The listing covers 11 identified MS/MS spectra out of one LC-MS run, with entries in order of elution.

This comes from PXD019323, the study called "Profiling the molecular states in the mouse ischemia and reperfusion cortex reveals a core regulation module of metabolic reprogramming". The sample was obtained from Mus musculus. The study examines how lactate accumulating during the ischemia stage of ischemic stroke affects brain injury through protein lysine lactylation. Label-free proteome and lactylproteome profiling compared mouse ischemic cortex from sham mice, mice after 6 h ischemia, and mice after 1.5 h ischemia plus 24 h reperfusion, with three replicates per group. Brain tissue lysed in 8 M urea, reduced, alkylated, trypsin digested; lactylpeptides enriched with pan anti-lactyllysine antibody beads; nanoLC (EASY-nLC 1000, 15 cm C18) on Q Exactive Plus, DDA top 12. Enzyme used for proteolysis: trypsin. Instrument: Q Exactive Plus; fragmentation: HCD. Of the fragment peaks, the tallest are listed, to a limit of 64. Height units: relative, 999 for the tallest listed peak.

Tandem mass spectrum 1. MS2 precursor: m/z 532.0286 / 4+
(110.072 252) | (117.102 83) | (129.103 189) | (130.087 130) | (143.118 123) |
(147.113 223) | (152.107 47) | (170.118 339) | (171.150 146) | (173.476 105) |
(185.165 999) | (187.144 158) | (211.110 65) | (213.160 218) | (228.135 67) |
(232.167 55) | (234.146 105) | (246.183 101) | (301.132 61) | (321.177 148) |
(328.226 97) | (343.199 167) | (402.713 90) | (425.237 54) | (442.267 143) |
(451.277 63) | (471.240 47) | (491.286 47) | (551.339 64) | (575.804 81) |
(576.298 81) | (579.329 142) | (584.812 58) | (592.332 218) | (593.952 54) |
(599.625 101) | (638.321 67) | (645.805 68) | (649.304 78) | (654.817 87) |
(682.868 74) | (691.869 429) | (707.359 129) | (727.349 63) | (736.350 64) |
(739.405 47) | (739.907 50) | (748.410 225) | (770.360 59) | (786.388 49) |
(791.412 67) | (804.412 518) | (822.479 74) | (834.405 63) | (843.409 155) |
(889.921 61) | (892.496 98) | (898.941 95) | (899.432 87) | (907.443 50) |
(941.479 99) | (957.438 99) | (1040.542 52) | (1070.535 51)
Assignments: 147.113 (y1 +K), 246.183 (y2 +V), 649.304 (y5 +NC(+57.02)E), 957.438 (y8 +NGH), 654.817 (y11^2+ +HTI), 736.350 (y12^2+ +Y), 843.409 (y13^2+ +K(+86.04)), 907.443 (y14^2+ +Q), 638.321 (y15^3+ +V), 213.160 (b2 +IV), 129.103 (y1-H2O), 130.087 (y1-NH3), 645.805 (y11-H2O^2+), 727.349 (y12-H2O^2+), 834.405 (y13-H2O^2+), 898.941 (y14-NH3^2+), 185.165 (a2), 442.267 (int VQK(+86.04)), 110.072 (imm. H)
Interpretation: IVVQK(+86.04)YHTINGHNC(+57.02)EVK
Chance of being right: 90%

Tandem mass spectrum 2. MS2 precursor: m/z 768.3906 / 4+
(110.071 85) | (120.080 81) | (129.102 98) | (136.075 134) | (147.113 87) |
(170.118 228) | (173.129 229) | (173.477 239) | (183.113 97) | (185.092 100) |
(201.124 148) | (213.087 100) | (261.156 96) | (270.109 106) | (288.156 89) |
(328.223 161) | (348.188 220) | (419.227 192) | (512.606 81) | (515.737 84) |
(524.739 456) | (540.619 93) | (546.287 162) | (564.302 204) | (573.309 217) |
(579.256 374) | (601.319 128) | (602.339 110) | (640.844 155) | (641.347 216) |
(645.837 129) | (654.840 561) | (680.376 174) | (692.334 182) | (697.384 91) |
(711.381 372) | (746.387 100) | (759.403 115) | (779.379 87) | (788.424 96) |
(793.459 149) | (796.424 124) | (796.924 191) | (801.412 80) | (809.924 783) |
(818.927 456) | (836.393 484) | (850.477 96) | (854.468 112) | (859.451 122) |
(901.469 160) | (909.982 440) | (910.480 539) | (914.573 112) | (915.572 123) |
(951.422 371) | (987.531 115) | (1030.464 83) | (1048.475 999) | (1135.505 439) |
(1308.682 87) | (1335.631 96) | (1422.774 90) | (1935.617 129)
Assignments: 147.113 (y1 +K), 261.156 (y3 +GG), 348.188 (y4 +S), 419.227 (y5 +A), 579.256 (y6 +C(+57.02)), 692.334 (y7 +L), 779.379 (y8 +S), 836.393 (y9 +G), 951.422 (y10 +D), 1048.475 (y11 +P), 524.739 (y11^2+), 1135.505 (y12 +S), 1335.631 (y14 +TV), 328.223 (b2 +LK(+86.04)), 680.376 (b5 +TNH), 793.459 (b6 +I), 850.477 (b7 +G), 987.531 (b8 +H), 573.309 (b10^2+ +TG), 1308.682 (b11 +Y), 654.840 (b11^2+), 711.381 (b12^2+ +L), 512.606 (b13^3+ +N), 818.927 (b14^2+ +T), 546.287 (b14^3+), 129.102 (y1-H2O), 1030.464 (y11-H2O), 515.737 (y11-H2O^2+), 564.302 (b10-H2O^2+), 645.837 (b11-H2O^2+), 759.403 (b13-H2O^2+), 809.924 (b14-H2O^2+), 859.451 (b15-H2O^2+), 909.982 (b16-H2O^2+), 910.480 (b16-NH3^2+), 173.129 (int TV-CO), 183.113 (int TV-H2O), 185.092 (int SP), 201.124 (int TV), 213.087 (int PD), 270.109 (int PDG), 288.156 (int TVS), 110.071 (imm. H), 136.075 (imm. Y)
Interpretation: LK(+86.04)TNHIGHTGYLNTVTVSPDGSLC(+57.02)ASGGK
Chance of being right: 90%

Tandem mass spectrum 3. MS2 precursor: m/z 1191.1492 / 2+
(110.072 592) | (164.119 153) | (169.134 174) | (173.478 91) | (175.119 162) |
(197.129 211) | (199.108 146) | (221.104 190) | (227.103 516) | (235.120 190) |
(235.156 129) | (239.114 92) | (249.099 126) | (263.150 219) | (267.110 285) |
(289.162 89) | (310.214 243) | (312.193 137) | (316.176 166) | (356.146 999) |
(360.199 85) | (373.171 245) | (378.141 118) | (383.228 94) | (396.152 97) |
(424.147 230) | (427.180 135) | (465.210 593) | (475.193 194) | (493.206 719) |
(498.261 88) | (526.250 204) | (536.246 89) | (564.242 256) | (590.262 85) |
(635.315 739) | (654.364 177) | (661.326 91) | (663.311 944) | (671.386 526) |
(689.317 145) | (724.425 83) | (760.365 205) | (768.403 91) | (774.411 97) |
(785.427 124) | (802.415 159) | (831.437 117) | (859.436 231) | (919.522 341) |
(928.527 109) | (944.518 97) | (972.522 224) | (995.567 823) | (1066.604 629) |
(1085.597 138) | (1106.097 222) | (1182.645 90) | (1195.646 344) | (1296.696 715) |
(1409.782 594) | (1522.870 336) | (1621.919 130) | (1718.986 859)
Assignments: 175.119 (y1 +R), 289.162 (y2 +N), 360.199 (y3 +A), 671.386 (y5 +PK(+86.04)), 785.427 (y6 +N), 995.567 (y8 +PL), 1066.604 (y9 +A), 1195.646 (y10 +E), 1296.696 (y11 +T), 1409.782 (y12 +L), 1522.870 (y13 +L), 1621.919 (y14 +V), 1718.986 (y15 +P), 928.527 (y16^2+ +H), 1106.097 (y19^2+ +PEE), 526.250 (b5), 663.311 (b6 +H), 760.365 (b7 +P), 859.436 (b8 +V), 972.522 (b9 +L), 1085.597 (b10 +L), 654.364 (y5-NH3), 768.403 (y6-NH3), 919.522 (y16-H2O^2+), 498.261 (a5), 635.315 (a6), 831.437 (a8), 944.518 (a9), 1182.645 (p-NH3^2+), 169.134 (int PV-CO), 197.129 (int PV), 199.108 (int PE-CO), 227.103 (int PE), 235.120 (int HP), 239.114 (int EH-CO), 249.099 (int EH-H2O), 267.110 (int EH), 310.214 (int PVL), 312.193 (int PK(+86.04)), 356.146 (int PEE), 378.141 (int EEH-H2O), 383.228 (int PK(+86.04)A), 396.152 (int EEH), 427.180 (int APEE), 493.206 (int PEEH), 590.262 (int PEEHP), 110.072 (imm. H)
Interpretation: VAPEEHPVLLTEAPLNPK(+86.04)ANR
Chance of being right: 90%

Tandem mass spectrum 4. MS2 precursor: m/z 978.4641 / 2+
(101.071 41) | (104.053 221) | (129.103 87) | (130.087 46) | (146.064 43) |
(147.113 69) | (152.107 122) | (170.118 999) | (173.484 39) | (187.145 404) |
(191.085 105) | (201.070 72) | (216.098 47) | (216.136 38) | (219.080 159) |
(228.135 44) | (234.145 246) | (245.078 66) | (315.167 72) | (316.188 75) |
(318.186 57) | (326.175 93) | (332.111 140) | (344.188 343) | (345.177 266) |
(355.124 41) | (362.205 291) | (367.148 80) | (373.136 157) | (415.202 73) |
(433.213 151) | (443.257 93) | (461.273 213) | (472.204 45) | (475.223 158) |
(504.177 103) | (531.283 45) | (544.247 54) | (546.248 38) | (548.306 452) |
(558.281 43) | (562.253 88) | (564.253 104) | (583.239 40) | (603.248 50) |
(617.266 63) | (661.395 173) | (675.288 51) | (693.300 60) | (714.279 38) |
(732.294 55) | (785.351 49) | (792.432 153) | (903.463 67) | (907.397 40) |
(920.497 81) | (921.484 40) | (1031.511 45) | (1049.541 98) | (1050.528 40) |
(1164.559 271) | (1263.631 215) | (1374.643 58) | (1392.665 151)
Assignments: 147.113 (y1 +K), 234.145 (y2 +S), 362.205 (y3 +Q), 461.273 (y4 +V), 548.306 (y5 +S), 661.395 (y6 +L), 792.432 (y7 +M), 920.497 (y8 +Q), 1049.541 (y9 +E), 1164.559 (y10 +D), 1263.631 (y11 +V), 1392.665 (y12 +E), 219.080 (b2 +MS), 564.253 (b4 +MK(+86.04)), 693.300 (b5 +E), 907.397 (b7 +VD), 129.103 (y1-H2O), 130.087 (y1-NH3), 216.136 (y2-H2O), 345.177 (y3-NH3), 443.257 (y4-H2O), 531.283 (y5-NH3), 903.463 (y8-NH3), 1031.511 (y9-H2O), 201.070 (b2-H2O), 332.111 (b3-H2O), 546.248 (b4-H2O), 675.288 (b5-H2O), 191.085 (a2), 216.098 (int QS), 228.135 (int VQ), 245.078 (int DE), 315.167 (int SVQ), 355.124 (int DEQ-H2O), 373.136 (int DEQ), 415.202 (int SMK(+86.04)-H2O), 433.213 (int SMK(+86.04)), 472.204 (int VDEQ), 475.223 (int MK(+86.04)E), 504.177 (int DEQM), 558.281 (int K(+86.04)EVD), 562.253 (int SMK(+86.04)E), 101.071 (imm. Q), 104.053 (imm. M)
Interpretation: MSMK(+86.04)EVDEQMLSVQSK
Chance of being right: 90%

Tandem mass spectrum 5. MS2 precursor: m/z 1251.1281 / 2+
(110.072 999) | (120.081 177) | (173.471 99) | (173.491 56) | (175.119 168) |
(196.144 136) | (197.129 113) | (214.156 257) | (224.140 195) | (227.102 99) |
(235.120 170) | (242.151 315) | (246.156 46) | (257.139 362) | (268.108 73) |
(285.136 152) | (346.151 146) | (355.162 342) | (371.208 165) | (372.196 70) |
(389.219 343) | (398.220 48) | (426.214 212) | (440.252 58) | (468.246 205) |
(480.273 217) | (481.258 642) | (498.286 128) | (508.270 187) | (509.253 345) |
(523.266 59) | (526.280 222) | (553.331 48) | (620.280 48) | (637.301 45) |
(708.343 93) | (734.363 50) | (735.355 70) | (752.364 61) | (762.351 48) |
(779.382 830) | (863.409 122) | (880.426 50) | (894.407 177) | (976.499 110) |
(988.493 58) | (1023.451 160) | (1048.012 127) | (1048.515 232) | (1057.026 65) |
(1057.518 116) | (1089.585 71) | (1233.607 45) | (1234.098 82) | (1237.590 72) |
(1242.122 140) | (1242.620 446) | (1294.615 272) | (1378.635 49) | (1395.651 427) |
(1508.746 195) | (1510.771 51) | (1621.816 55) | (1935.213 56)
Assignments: 175.119 (y1 +R), 246.156 (y2 +A), 523.266 (y4 +NY), 637.301 (y5 +N), 708.343 (y6 +A), 779.382 (y7 +A), 894.407 (y8 +D), 1023.451 (y9 +E), 1237.590 (y10 +K(+86.04)), 1294.615 (y11 +G), 1395.651 (y12 +T), 1508.746 (y13 +I), 1621.816 (y14 +L), 988.493 (y17^2+ +PEQ), 1057.026 (y18^2+ +H), 242.151 (b2 +QL), 389.219 (b3 +F), 526.280 (b4 +H), 752.364 (b6 +PE), 880.426 (b7 +Q), 620.280 (y5-NH3), 762.351 (y7-NH3), 1378.635 (y12-NH3), 1048.012 (y18-H2O^2+), 1048.515 (y18-NH3^2+), 224.140 (b2-H2O), 371.208 (b3-H2O), 372.196 (b3-NH3), 508.270 (b4-H2O), 509.253 (b4-NH3), 734.363 (b6-H2O), 735.355 (b6-NH3), 863.409 (b7-NH3), 976.499 (b8-NH3), 1089.585 (b9-NH3), 214.156 (a2), 498.286 (a4), 1242.122 (p-H2O^2+), 1242.620 (p-NH3^2+), 227.102 (int PE), 235.120 (int HP), 257.139 (int FH-CO), 285.136 (int FH), 355.162 (int PEQ), 398.220 (int LFH), 468.246 (int PEQL), 110.072 (imm. H), 120.081 (imm. F)
Interpretation: QLFHPEQLITGK(+86.04)EDAANNYAR
Chance of being right: 90%

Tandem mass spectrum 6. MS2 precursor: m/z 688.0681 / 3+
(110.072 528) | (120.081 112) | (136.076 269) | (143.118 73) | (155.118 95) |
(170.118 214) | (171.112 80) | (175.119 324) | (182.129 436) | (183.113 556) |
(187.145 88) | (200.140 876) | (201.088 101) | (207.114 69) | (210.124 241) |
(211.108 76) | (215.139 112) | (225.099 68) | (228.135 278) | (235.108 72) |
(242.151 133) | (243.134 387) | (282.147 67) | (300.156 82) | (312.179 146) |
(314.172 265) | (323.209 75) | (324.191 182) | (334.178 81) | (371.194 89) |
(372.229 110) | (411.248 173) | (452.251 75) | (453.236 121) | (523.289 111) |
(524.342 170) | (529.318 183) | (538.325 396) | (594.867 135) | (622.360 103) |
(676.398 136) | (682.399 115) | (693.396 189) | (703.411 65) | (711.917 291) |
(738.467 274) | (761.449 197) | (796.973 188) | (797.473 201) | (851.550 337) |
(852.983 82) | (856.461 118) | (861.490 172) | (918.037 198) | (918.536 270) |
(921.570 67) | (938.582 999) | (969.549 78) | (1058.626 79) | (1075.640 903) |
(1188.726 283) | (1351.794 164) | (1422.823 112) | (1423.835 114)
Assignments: 175.119 (y1 +R), 312.179 (y2 +H), 411.248 (y3 +V), 738.467 (y5 +K(+86.04)I), 851.550 (y6 +L), 938.582 (y7 +S), 1075.640 (y8 +H), 538.325 (y8^2+), 1188.726 (y9 +L), 594.867 (y9^2+), 1351.794 (y10 +Y), 676.398 (y10^2+), 1422.823 (y11 +A), 711.917 (y11^2+), 761.449 (y12^2+ +V), 796.973 (y13^2+ +A), 861.490 (y14^2+ +E), 918.037 (y15^2+ +L), 228.135 (b2 +QV), 529.318 (y8-H2O^2+), 703.411 (y11-NH3^2+), 852.983 (y14-NH3^2+), 210.124 (b2-H2O), 211.108 (b2-NH3), 323.209 (b3-H2O), 324.191 (b3-NH3), 452.251 (b4-H2O), 453.236 (b4-NH3), 523.289 (b5-H2O), 622.360 (b6-H2O), 693.396 (b7-H2O), 856.461 (b8-H2O), 969.549 (b9-H2O), 200.140 (a2), 143.118 (int AV-CO), 171.112 (int AV), 201.088 (int EA), 207.114 (int AY-CO), 215.139 (int LE-CO), 225.099 (int HS), 235.108 (int AY), 242.151 (int AVA), 243.134 (int LE), 282.147 (int EAV-H2O), 300.156 (int EAV), 314.172 (int LEA), 334.178 (int VAY), 371.194 (int EAVA), 110.072 (imm. H), 136.076 (imm. Y), 797.473 (y13^2+ iso1), 918.536 (y15^2+ iso1), 1423.835 (y11 iso1)
Interpretation: QVLEAVAYLHSLK(+86.04)IVHR
Chance of being right: 90%

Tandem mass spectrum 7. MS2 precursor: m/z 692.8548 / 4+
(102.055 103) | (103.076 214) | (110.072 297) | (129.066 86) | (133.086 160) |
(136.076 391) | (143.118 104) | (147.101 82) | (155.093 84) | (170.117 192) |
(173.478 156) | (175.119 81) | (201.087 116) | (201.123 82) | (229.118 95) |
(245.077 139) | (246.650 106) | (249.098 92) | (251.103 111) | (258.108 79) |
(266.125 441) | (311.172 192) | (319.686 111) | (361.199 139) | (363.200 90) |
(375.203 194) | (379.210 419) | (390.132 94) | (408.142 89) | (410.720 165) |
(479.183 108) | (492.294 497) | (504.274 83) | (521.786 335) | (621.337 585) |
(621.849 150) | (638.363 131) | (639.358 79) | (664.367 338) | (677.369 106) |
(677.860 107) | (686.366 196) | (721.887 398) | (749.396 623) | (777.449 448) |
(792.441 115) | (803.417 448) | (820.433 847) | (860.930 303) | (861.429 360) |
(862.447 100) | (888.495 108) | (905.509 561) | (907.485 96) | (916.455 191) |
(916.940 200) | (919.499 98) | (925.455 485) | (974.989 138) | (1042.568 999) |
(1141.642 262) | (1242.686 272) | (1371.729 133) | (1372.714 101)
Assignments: 175.119 (y1 +R), 363.200 (y3 +TS), 664.367 (y5 +SK(+86.04)), 777.449 (y6 +L), 905.509 (y7 +Q), 1042.568 (y8 +H), 521.786 (y8^2+), 1141.642 (y9 +V), 1242.686 (y10 +T), 621.849 (y10^2+), 1371.729 (y11 +E), 686.366 (y11^2+), 721.887 (y12^2+ +A), 803.417 (y13^2+ +Y), 860.930 (y14^2+ +D), 925.455 (y15^2+ +E), 974.989 (y16^2+ +V), 266.125 (b2 +HQ), 379.210 (b3 +I), 492.294 (b4 +L), 246.650 (b4^2+), 621.337 (b5 +E), 311.172 (b5^2+), 749.396 (b6 +Q), 375.203 (b6^2+), 820.433 (b7 +A), 410.720 (b7^2+), 919.499 (b8 +V), 677.860 (y11-NH3^2+), 916.455 (y15-H2O^2+), 916.940 (y15-NH3^2+), 249.098 (b2-NH3), 361.199 (b3-H2O), 792.441 (a7), 201.087 (int AE), 201.123 (int TV), 229.118 (int VE), 245.077 (int ED), 258.108 (int EQ), 390.132 (int EDY-H2O), 408.142 (int EDY), 102.055 (imm. E), 110.072 (imm. H), 136.076 (imm. Y), 861.429 (y14^2+ iso1)
Interpretation: HQILEQAVEDYAETVHQLSK(+86.04)TSR
Chance of being right: 85%
Could also be: anything else (prob. 15%)

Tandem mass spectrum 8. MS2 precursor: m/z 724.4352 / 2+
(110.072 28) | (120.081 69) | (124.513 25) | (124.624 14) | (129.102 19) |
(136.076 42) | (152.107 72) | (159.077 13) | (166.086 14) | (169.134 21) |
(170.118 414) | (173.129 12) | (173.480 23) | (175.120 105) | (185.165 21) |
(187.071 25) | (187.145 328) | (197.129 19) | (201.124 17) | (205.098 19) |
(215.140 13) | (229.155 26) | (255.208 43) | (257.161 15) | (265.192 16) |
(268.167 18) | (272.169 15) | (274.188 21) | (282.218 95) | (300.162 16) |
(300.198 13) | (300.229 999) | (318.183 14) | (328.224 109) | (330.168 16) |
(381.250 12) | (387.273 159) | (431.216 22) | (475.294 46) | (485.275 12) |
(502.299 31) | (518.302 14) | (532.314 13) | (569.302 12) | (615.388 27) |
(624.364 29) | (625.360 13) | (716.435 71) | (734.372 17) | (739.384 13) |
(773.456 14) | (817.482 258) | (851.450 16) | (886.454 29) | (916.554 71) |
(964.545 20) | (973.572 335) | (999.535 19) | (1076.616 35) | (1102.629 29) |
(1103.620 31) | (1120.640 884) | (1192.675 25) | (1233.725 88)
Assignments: 175.120 (y1 +R), 274.188 (y2 +V), 387.273 (y3 +I), 502.299 (y4 +D), 615.388 (y5 +L), 716.435 (y6 +T), 817.482 (y7 +T), 916.554 (y8 +V), 973.572 (y9 +G), 1120.640 (y10 +F), 1233.725 (y11 +I), 328.224 (b2 +K(+86.04)I), 475.294 (b3 +F), 532.314 (b4 +G), 257.161 (y2-NH3), 485.275 (y4-NH3), 1102.629 (y10-H2O), 1103.620 (y10-NH3), 187.145 (a1), 300.229 (a2), 173.129 (int VT-CO), 197.129 (int TL-H2O), 201.124 (int VT), 205.098 (int FG), 215.140 (int TL), 318.183 (int IFG), 330.168 (int TLD), 431.216 (int TTLD), 120.081 (imm. F)
Interpretation: K(+86.04)IFGVTTLDIVR
Chance of being right: 90%

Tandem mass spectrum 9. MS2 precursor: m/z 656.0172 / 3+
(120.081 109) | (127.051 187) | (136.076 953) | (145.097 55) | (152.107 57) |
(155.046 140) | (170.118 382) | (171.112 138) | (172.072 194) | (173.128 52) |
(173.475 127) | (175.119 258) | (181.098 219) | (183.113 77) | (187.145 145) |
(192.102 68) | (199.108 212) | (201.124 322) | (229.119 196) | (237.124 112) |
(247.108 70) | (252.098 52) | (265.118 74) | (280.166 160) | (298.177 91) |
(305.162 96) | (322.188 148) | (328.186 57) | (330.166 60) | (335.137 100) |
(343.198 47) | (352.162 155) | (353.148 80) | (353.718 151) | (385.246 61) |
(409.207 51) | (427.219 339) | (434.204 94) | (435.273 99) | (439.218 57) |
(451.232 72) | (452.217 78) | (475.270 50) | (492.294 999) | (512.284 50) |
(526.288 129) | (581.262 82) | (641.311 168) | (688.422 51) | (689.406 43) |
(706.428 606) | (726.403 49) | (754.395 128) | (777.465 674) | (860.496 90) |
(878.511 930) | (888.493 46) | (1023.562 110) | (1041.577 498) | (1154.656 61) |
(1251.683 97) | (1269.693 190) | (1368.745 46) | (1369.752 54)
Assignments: 175.119 (y1 +R), 322.188 (y2 +F), 435.273 (y3 +L), 492.294 (y4 +G), 706.428 (y5 +K(+86.04)), 353.718 (y5^2+), 777.465 (y6 +A), 878.511 (y7 +T), 1041.577 (y8 +Y), 1154.656 (y9 +L), 1269.693 (y10 +D), 1368.745 (y11 +V), 172.072 (b2 +GN), 305.162 (y2-NH3), 475.270 (y4-NH3), 689.406 (y5-NH3), 860.496 (y7-H2O), 1023.562 (y8-H2O), 512.284 (y8-H2O^2+), 1251.683 (y10-H2O), 155.046 (b2-NH3), 252.098 (b3-NH3), 352.162 (b4-H2O), 353.148 (b4-NH3), 451.232 (b5-H2O), 452.217 (b5-NH3), 581.262 (b6-NH3), 171.112 (int GL), 173.128 (int TV-CO), 181.098 (int PT-H2O), 183.113 (int TV-H2O), 199.108 (int PT), 201.124 (int TV), 229.119 (int VE), 237.124 (int YT-CO), 247.108 (int YT-H2O), 265.118 (int YT), 280.166 (int PTV-H2O), 298.177 (int PTV), 328.186 (int VEV), 330.166 (int TVE), 343.198 (int AK(+86.04)G), 385.246 (int K(+86.04)GL), 427.219 (int PTVE), 526.288 (int PTVEV), 641.311 (int PTVEVD), 120.081 (imm. F), 136.076 (imm. Y), 1369.752 (y11 iso1)
Interpretation: GNPTVEVDLYTAK(+86.04)GLFR
Chance of being right: 90%

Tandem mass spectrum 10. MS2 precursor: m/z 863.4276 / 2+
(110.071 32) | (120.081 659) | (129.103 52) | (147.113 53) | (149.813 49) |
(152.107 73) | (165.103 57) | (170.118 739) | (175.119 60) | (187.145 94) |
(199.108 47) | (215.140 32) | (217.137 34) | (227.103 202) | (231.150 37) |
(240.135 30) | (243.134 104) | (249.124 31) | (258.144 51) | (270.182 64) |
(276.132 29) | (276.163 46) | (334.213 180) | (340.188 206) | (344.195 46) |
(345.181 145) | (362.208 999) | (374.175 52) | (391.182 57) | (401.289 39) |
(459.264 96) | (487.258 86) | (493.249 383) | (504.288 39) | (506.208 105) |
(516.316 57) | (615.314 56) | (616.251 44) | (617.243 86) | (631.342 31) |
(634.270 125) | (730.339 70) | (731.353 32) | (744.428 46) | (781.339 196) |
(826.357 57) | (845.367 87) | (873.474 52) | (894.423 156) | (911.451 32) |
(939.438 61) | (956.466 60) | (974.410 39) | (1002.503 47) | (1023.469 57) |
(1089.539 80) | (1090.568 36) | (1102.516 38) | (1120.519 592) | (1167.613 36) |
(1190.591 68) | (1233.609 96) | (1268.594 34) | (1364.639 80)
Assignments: 147.113 (y1 +K), 391.182 (y3 +DE), 506.208 (y4 +D), 634.270 (y5 +Q), 781.339 (y6 +F), 894.423 (y7 +L), 1023.469 (y8 +E), 1120.519 (y9 +P), 1233.609 (y10 +L), 1364.639 (y11 +M), 362.208 (b2 +FK(+86.04)), 493.249 (b3 +M), 129.103 (y1-H2O), 258.144 (y2-H2O), 617.243 (y5-NH3), 1102.516 (y9-H2O), 344.195 (b2-H2O), 345.181 (b2-NH3), 334.213 (a2), 199.108 (int PE-CO), 215.140 (int EL-CO), 227.103 (int PE), 243.134 (int EL), 340.188 (int LPE), 459.264 (int K(+86.04)ML), 487.258 (int PELF), 615.314 (int PELFQ), 730.339 (int PELFQD), 120.081 (imm. F)
Interpretation: FK(+86.04)MLPELFQDDEK
Chance of being right: 90%

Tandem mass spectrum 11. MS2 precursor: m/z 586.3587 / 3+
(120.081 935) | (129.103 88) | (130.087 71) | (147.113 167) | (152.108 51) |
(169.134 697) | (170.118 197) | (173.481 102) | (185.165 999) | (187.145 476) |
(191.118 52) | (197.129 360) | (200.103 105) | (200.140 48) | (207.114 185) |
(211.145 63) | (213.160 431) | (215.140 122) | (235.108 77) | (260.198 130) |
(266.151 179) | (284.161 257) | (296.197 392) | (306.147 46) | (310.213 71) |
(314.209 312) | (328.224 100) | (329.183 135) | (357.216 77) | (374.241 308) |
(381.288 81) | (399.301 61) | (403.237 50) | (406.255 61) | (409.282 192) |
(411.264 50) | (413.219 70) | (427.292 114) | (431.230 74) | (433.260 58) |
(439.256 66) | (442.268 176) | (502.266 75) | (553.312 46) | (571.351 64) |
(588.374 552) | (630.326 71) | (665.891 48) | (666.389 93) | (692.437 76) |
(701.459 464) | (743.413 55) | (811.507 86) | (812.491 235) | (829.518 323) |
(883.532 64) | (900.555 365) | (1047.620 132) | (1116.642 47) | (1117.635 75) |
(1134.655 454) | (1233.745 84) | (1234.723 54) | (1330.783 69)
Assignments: 147.113 (y1 +K), 260.198 (y2 +L), 374.241 (y3 +N), 588.374 (y4 +K(+86.04)), 701.459 (y5 +L), 829.518 (y6 +Q), 900.555 (y7 +A), 1047.620 (y8 +F), 1134.655 (y9 +S), 1330.783 (y11 +PV), 665.891 (y11^2+), 213.160 (b2 +LV), 314.209 (b3 +T), 427.292 (b4 +L), 129.103 (y1-H2O), 130.087 (y1-NH3), 357.216 (y3-NH3), 571.351 (y4-NH3), 812.491 (y6-NH3), 883.532 (y7-NH3), 442.268 (y7-NH3^2+), 1116.642 (y9-H2O), 1117.635 (y9-NH3), 296.197 (b3-H2O), 409.282 (b4-H2O), 692.437 (b7-H2O), 185.165 (a2), 399.301 (a4), 169.134 (int PV-CO), 187.145 (int TL-CO), 197.129 (int PV), 200.103 (int AQ), 207.114 (int SF-CO), 211.145 (int LP), 215.140 (int TL), 235.108 (int SF), 266.151 (int PVS-H2O), 284.161 (int PVS), 306.147 (int SFA), 310.213 (int LPV), 328.224 (int LK(+86.04)), 329.183 (int K(+86.04)N), 411.264 (int VTLP), 431.230 (int PVSF), 502.266 (int PVSFA), 630.326 (int PVSFAQ), 120.081 (imm. F)
Interpretation: LVTLPVSFAQLK(+86.04)NLK
Chance of being right: 90%